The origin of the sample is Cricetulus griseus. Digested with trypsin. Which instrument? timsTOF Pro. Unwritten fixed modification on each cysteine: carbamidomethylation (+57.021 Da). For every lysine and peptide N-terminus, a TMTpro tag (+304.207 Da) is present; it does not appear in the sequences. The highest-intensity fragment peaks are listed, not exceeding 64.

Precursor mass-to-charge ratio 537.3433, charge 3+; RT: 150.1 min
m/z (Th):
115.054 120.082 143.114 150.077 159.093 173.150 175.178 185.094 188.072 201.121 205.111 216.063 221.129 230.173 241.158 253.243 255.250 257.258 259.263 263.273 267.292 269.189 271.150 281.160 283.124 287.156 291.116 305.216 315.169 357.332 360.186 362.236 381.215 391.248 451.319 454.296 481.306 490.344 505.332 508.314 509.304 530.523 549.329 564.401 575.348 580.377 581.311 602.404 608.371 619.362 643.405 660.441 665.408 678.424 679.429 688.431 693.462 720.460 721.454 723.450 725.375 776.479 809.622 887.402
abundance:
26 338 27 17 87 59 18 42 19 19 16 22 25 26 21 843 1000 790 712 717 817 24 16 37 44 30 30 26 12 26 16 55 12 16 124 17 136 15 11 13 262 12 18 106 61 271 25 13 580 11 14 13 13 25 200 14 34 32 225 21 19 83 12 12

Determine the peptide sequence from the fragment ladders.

Converting the precursor at m/z 537.3433 (3+) to neutral mass gives 1609.008 Da.

Series: y; read from: C-terminus; start: water plus a proton (19.018):
y1 451.319: +432.301 = K(+304.21)
y2 564.401: +113.082 = L/I
y3 679.429: +115.028 = D
y4 776.479: +97.050 = P
MH+ minus the last y ion: 833.54 = a gap that this step does not resolve

The b ions, taken from the N-terminus, build up from a proton (1.007):
b1 362.236: +361.229 = G with the terminal +304.21
b2 509.304: +147.068 = F
b3 608.371: +99.067 = V
b4 721.454: +113.083 = L/I

Joining the ladders at b 721.454 and y 776.479: 113.09 = L/I

The matching sequence is GFVLIPDLK, which has a calculated mass of 1609.010 Da. Caveat: nothing in these steps tells L from I.

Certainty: confident
Ions assigned:
mz,ion
451.319,y1 +K
564.401,y2 +L
679.429,y3 +D
776.479,y4 +P
362.236,b1 +G
509.304,b2 +F
608.371,b3 +V
721.454,b4 +L
481.306,a2
580.377,a3
693.462,a4
120.082,imm. F
305.216,tag ion